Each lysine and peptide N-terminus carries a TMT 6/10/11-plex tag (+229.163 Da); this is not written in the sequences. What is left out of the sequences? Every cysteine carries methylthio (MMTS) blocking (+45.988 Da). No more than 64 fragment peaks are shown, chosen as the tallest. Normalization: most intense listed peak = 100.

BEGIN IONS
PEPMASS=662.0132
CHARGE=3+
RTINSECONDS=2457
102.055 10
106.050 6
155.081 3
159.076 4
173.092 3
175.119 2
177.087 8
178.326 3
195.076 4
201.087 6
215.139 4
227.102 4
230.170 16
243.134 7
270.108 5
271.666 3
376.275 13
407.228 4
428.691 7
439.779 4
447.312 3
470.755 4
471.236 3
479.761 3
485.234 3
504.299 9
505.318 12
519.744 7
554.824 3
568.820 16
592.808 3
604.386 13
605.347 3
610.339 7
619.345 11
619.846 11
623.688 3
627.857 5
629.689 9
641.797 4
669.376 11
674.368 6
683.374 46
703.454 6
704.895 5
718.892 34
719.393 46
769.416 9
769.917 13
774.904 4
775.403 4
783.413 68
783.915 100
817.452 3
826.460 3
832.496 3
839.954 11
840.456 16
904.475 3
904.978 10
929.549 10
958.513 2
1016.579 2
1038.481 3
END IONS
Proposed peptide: QKYEETQAELEAS
Chance of being right: 0.99
Molecular formula: C80[13C]8H140N18[15N]2O31
Calculated mass: 1983.0202 Da
Error: -1.2 ppm
Bond coverage: 10 of 12
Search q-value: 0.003
Source protein: Myosin-4 (Myh4, Q5SX39)
Position in protein: 1462-1474
Organism: Mus musculus
Peptide ends: one end was not made by the enzyme
Order not shown by the fragments: Q1-Y3
Fragment assignments:
783.915 → b_9^2+ iso1
783.413 → b_9^2+
719.393 → b_8^2+ iso1
683.374 → b_7^2+
718.892 → b_8^2+
840.456 → b_10^2+ iso1
230.170 → whole tag
568.820 → b_5^2+
619.846 → b_6^2+ iso1
619.345 → b_6^2+
839.954 → b_10^2+
102.055 → imm E
504.299 → b_4^2+
177.087 → y_2
610.339 → b_6-H2O^2+
106.050 → y_1
674.368 → b_7-H2O^2+
439.779 → b_3^2+
775.403 → b_9-NH3^2+ iso1
159.076 → y_2-H2O
774.904 → b_9-NH3^2+
904.475 → b_11^2+

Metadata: The sample was prepared from Mus musculus. Recorded for this sample: strain: C57BL/6J; material: quadriceps muscle; extract: TiO2 phosphopeptide enrichment (acetyl-lysine flow-through); sex: female; mixed groups: young, aged, aged + Corylin, pooled reference. Proteins were digested with trypsin. Spectra from Orbitrap Fusion Lumos.